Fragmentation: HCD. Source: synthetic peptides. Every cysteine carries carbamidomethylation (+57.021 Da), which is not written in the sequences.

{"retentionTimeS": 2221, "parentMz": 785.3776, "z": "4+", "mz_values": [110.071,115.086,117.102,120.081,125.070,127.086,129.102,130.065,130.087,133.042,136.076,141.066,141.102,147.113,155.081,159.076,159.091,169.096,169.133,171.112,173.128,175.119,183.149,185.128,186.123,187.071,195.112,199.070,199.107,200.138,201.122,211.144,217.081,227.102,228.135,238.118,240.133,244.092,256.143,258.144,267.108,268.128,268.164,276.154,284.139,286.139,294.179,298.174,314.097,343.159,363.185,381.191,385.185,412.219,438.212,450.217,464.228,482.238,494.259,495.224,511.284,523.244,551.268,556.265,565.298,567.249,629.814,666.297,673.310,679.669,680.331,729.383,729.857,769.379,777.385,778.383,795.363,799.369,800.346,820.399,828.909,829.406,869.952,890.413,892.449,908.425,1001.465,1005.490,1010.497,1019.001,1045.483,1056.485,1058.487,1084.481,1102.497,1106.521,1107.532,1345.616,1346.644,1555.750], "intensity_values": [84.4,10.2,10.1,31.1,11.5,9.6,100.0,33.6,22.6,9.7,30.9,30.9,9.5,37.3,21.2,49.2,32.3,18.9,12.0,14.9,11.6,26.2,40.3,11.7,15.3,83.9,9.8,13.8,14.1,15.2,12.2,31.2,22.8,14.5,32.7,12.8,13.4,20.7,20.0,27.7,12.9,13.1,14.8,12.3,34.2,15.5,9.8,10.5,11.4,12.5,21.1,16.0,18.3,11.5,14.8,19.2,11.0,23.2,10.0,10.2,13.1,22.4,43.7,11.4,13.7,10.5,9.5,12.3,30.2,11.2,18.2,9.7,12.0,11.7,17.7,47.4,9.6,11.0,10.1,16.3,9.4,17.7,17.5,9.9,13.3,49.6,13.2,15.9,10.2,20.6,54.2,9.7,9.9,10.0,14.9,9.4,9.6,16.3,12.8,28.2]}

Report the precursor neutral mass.
The value is 3137.481 Da, the product of (m/z − 1.00728) and 4.

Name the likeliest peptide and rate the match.
GEVQDSEAKGTPPWTPLSNVHELDTSSEK 99%

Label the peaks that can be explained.
110.071 (Imm-H); 129.102 (y1-H2O); 130.087 (y1-NH3); 147.113 (y1); 159.076 (a2); 159.091 (Imm-W); 171.112 (int. TP-CO); 173.128 (int. LS-CO); 183.149 (int. PL-CO); 186.123 (int. KG); 187.071 (b2); 195.112 (int. PP); 199.070 (int. SE-H2O); 199.107 (int. TP); 200.138 (int. AK); 201.122 (int. LS); 211.144 (int. PL); 217.081 (int. SE); 228.135 (int. VQ); 244.092 (int. QD); 256.143 (int. PW-CO); 258.144 (a3); 267.108 (int. HE); 268.128 (b3-H2O); 276.154 (y2); 284.139 (int. PW); 286.139 (b3); 298.174 (int. PLS); 343.159 (int. VQD); 363.185 (y3); 381.191 (y7-H2O++); 385.185 (int. PWT); 412.219 (int. PLSN); 438.212 (int. SNVH); 450.217 (y4); 482.238 (int. TPPW); 511.284 (int. PLSNV); 523.244 (y9++); 551.268 (y5); 666.297 (y6); 673.310 (y12++); 679.669 (y18+++); 729.857 (y13++); 769.379 (y14-H2O++); 778.383 (y14++); 820.399 (y15-NH3++); 828.909 (y15++); 829.406 (y15++ M+1); 890.413 (y8-H2O); 908.425 (y8); 1001.465 (b10); 1010.497 (y18-NH3++); 1019.001 (y18++); 1045.483 (y9); 1084.481 (b11-H2O); 1102.497 (b11); 1107.532 (b21-NH3++); 1345.616 (y12); 1555.750 (y14)

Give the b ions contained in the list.
b2, b3, b10 and b11.

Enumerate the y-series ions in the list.
y1, y2, y3, y4, y5, y6, y8, y9, y12, y13, y14, y15 and y18.

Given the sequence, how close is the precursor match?
m/z calculated: 785.3770. Resulting error: +0.8 ppm.